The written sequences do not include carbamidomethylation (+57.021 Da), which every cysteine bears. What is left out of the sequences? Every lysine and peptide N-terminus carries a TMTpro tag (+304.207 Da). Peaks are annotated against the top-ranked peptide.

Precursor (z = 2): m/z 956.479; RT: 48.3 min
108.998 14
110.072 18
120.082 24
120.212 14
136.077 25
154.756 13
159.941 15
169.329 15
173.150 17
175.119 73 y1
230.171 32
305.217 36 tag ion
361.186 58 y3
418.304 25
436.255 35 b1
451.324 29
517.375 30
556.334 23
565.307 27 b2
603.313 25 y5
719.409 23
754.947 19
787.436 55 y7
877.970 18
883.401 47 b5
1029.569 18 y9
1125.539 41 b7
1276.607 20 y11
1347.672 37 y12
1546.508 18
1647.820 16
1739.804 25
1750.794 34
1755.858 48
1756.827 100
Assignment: MEASCLELALEGER (confidence 99%)
Molecular formula: C73[13C]7H135N19[15N]2O28S2
Bonds covered: 8 of 13
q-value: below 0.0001
Neutral mass: 1910.943 Da
Residues whose order the peaks leave open: S4-C5, L6-E7, L8-A9, L10-E11, G12-E13

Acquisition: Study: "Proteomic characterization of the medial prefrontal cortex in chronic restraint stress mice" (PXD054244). The sample was taken from Mus musculus. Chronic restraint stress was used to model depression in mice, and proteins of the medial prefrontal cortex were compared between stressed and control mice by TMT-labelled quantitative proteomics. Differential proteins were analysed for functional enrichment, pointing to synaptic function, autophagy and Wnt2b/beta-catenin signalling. Sample conditions: material: medial prefrontal cortex. The sample was digested using trypsin. Acquired on Orbitrap Fusion Lumos.